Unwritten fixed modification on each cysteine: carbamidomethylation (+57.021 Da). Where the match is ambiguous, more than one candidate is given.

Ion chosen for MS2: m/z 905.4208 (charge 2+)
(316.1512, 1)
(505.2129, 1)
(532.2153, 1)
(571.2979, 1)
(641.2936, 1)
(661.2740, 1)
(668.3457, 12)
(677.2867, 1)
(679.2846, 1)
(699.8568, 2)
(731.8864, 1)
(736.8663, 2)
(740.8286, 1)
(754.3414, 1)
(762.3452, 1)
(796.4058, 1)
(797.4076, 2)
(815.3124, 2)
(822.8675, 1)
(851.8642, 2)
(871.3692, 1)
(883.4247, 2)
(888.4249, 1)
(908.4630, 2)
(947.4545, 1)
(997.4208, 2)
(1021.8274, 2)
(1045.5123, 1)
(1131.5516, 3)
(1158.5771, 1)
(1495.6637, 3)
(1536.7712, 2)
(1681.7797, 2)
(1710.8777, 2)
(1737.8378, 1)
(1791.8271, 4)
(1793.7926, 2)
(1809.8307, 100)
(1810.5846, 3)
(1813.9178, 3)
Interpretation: AGVSGCFSTFQPTTGHR 90%
Mods: only the fixed ones; Formula: C77H116N24O25S; Calculated mass: 1808.8264 Da; Share of listed intensity explained: 72%; Bonds covered: 7 of 16; Source protein: THAP domain-containing protein 11 (Thap11, Q9JJD0); Position in protein: 43-59
Labelled peaks: [(532.2153, "b6"), (571.2979, "y5"), (661.2740, "b7-H2O"), (668.3457, "y6"), (679.2846, "b7"), (796.4058, "y7"), (1131.5516, "y10"), (1495.6637, "y13"), (1681.7797, "y15"), (1809.8307, "p")]

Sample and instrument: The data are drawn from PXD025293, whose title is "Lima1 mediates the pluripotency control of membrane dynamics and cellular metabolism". The sample was obtained from Mus musculus. Experimental condition: treatment: proximity-dependent biotinylation of Lima1 interactors; extract: anti-biotin antibody enrichment of biotinylated peptides. Proteins were proteolysed with trypsin. MS/MS acquired on timsTOF Pro. Multiply charged fragments may be listed at their singly charged m/z, since the data were charge-deconvoluted.